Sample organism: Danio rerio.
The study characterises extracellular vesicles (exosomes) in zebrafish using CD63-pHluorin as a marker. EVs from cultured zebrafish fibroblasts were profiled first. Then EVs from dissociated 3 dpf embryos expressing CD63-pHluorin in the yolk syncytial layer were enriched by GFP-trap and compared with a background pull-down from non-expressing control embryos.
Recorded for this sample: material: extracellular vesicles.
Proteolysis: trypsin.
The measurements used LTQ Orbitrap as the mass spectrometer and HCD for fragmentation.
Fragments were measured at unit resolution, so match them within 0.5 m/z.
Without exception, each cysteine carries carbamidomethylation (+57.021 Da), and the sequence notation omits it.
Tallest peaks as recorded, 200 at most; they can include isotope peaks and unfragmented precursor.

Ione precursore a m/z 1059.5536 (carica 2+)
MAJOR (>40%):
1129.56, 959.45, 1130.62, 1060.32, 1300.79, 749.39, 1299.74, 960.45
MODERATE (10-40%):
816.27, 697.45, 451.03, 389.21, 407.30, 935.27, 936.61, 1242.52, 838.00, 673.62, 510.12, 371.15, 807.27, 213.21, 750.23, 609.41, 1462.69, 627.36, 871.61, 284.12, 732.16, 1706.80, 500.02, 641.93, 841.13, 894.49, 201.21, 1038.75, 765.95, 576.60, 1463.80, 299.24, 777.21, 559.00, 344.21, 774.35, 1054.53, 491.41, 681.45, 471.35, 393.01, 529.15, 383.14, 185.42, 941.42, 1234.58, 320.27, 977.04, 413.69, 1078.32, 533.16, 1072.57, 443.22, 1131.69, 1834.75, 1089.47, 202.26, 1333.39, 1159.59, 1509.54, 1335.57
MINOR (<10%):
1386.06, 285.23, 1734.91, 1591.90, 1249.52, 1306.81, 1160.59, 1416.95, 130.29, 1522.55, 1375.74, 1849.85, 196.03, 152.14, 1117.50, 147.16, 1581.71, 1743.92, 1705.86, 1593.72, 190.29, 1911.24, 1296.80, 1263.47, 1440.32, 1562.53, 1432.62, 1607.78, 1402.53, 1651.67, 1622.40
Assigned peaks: 1129.56 y11, 959.45 y9, 1130.62 y11 13C, 749.39 y7, 1299.74 y13, 960.45 y9 13C, 1242.52 y12, 510.12 b5-17, 213.21 b2, 750.23 y7 13C, 1462.69 y14, 284.12 b3, 732.16 y14(2+) or y7-17, 1463.80 y14 13C, 1054.53 y10-18, 941.42 y9-18, 1072.57 y10, 1834.75 y17, 1159.59 b11, 1591.90 y15, 1160.59 b11 13C, 196.03 b2-17, 147.16 y1, 1581.71 b15-18, 1705.86 y16
Candidate: VLAENEYGIGLPIETGESVK, probability 0.99
Modified residues: none
Molecular formula: C94H152N22O33
Protein match: Titin isoform X1 (ttn.1, A0AC58GHJ4)
Organism: Danio rerio
Observed mass: 2117.093 Da
Residues the ladder does not order: V1-L2, P12-I13, E14-V19